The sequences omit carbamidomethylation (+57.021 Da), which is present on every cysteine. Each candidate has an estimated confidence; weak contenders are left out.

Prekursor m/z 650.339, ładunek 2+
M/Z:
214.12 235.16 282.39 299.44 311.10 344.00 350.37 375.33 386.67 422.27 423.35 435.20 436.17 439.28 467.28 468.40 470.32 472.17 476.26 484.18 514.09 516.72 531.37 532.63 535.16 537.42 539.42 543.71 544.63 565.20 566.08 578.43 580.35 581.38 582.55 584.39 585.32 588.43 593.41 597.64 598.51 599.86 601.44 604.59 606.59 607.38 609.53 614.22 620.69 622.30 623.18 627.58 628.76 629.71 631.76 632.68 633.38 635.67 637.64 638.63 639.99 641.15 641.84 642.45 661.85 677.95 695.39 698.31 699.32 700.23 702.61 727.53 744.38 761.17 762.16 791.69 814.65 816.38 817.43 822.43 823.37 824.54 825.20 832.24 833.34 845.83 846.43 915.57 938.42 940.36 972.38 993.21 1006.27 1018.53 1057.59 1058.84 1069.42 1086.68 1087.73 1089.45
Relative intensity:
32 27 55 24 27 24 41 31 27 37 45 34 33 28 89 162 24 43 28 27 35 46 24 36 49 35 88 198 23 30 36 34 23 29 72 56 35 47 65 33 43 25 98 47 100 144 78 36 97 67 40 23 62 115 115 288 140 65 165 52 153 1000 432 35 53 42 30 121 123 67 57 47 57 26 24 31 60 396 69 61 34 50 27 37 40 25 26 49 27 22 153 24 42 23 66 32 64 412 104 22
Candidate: NVNGVNYASVTR(+6)
Assignment confidence: confident, 99%
PTMs: a heavy SILAC label on R12; Formula: C48[13C]6H88N18O19; Calculated mass: 1298.6674 Da; Matched intensity: 33%; Bond coverage: 6 of 11; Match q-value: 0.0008; Species: Mus musculus; Stretches of unproven order: N1-V2, N3-G4, N6-Y7, S9-V10, T11-R12
Explained peaks:
282.39 → y2
468.40 → y4
539.42 → y5
816.38 → y7
915.57 → y8
1086.68 → y10
214.12 → b2
1018.53 → b10
467.28 → b5-NH3
580.35 → b6-H2O
581.38 → b6-NH3
744.38 → b7-NH3
641.15 → precursor-H2O²⁺
817.43 → y7 iso1
1087.73 → y10 iso1

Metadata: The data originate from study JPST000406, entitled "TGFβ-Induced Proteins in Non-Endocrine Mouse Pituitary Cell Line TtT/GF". The sample was taken from Mus musculus. The study asks which proteins are induced by TGFβ in the mouse pituitary cell line TtT/GF, which has folliculostellate and pericyte-like properties. SILAC was used: vehicle-treated cells in light medium were mixed with heavy-labelled cells treated with TGFβ or with the TGFβ receptor I inhibitor SB431542, in three experiments, with fractionated samples measured twice. Sample conditions: strain: TtT/GF; material: cultured cells; silac mix: vehicle (light) and TGFβ (heavy); fraction: fraction 17. Peptides were produced with trypsin as the protease. Acquired on LTQ Orbitrap. The fragment scans are low resolution (about ±0.5 m/z).